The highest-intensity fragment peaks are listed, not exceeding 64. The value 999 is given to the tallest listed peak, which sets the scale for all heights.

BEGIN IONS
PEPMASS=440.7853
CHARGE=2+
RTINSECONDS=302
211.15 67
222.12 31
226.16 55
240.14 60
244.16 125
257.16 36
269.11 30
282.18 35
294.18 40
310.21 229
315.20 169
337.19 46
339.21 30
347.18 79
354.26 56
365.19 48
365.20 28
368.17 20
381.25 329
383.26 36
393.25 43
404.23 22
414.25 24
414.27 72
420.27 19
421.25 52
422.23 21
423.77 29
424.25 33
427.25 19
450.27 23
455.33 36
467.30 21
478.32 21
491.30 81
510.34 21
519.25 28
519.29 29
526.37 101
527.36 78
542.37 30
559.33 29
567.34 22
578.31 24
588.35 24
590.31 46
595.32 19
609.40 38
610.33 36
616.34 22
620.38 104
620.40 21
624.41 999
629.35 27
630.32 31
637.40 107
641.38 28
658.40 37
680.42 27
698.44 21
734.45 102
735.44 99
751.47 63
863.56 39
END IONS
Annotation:
244.16	y2
315.20	y3
414.27	y4
527.36	y5
624.41	y6
257.16	b2
467.30	b4
637.40	b6
734.45	b7
226.16	y2-H2O
510.34	y5-NH3
735.44	y7-NH3
240.14	b2-NH3
337.19	b3-NH3
450.27	b4-NH3
620.38	b6-NH3
310.21	int PLV
381.25	int PLVA
Putative IDs:
1) KQPLVAPK (confidence 0.99)
Modifications: none
Elemental formula: C41H73N11O10
Monoisotopic mass: 879.5542 Da
Precursor error: +2.1 ppm
Explained intensity: 62%
Cleavages seen: 6 of 7
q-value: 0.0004
Precursor neutral mass: 879.556 Da
Stretches of unproven order: K1-Q2

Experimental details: The sample was prepared from Adineta vaga. Sample details: material: whole animal soluble protein extract. Protease: trypsin. Instrument of acquisition: timsTOF Pro.